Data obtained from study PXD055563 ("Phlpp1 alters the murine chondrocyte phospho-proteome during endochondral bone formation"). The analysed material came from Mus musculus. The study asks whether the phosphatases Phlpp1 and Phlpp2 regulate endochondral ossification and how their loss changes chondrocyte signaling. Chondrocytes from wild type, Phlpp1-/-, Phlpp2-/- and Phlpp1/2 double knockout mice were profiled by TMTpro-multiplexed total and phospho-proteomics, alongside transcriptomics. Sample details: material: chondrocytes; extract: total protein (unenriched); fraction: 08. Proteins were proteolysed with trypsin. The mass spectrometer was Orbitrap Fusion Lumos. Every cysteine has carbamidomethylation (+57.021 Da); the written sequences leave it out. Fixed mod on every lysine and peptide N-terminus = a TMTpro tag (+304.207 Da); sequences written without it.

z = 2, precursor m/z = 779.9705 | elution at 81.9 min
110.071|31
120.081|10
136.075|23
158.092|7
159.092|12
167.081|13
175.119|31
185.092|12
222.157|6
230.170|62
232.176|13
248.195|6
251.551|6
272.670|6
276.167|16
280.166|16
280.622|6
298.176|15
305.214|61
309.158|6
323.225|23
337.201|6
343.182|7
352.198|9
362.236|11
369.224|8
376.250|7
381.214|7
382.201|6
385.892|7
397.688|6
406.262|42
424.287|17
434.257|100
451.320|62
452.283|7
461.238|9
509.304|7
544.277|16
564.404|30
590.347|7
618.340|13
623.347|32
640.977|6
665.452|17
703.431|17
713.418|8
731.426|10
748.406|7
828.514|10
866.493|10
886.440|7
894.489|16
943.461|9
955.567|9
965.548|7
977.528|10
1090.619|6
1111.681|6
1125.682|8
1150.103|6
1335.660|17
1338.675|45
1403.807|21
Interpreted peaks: y1 451.320, y2 564.404, y3 665.452, y4 828.514, y7 1125.682, b1 434.257, b3 618.340, b4 731.426, b5 894.489, b4-H2O 713.418, b6-H2O 977.528, b7-H2O 1090.619, a1 406.262, a3 590.347, a4 703.431, a5 866.493, PSL-H2O internal 280.166, PSL internal 298.176, PSLY internal 461.238, imm(Y) 136.075, tag ion 305.214
Potential peptides:
1. EPSLYTIK (99%)
Modifications: only the fixed ones; Theoretical neutral mass: 1557.9263 Da; Intensity explained: 47%; Source protein: Coatomer subunit zeta-2 (Copz2, Q9JHH9); Precursor neutral mass: 1557.926 Da; Residues whose order the peaks leave open: P2-S3